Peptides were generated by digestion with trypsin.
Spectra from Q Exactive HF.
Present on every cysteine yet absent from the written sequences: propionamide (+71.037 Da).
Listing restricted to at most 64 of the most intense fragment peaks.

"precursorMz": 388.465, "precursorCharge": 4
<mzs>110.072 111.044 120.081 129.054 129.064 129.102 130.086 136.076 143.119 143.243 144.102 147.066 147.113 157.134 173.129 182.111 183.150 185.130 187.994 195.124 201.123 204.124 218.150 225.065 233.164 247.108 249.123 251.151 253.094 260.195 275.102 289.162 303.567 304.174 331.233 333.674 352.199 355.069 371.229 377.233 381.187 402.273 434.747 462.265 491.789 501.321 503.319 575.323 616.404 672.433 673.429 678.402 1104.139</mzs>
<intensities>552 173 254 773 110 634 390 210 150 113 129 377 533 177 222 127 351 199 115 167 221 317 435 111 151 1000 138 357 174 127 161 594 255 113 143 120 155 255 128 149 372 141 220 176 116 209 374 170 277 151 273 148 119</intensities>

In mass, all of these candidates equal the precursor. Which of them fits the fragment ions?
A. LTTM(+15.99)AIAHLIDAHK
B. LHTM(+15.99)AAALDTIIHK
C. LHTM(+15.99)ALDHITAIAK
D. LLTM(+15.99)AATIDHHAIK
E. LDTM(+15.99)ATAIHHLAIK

C; LHTM(+15.99)ALDHITAIAK.

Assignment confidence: high
Annotation: 110.072 = Imm-H, 129.102 = y1-18, 130.086 = y1-17, 147.113 = y1, 201.123 = y2-17, 218.150 = y2, 251.151 = b2, 331.233 = y3, 352.199 = b3, 377.233 = y7^2, 402.273 = y4, 434.747 = y8^2, 503.319 = y5, 616.404 = y6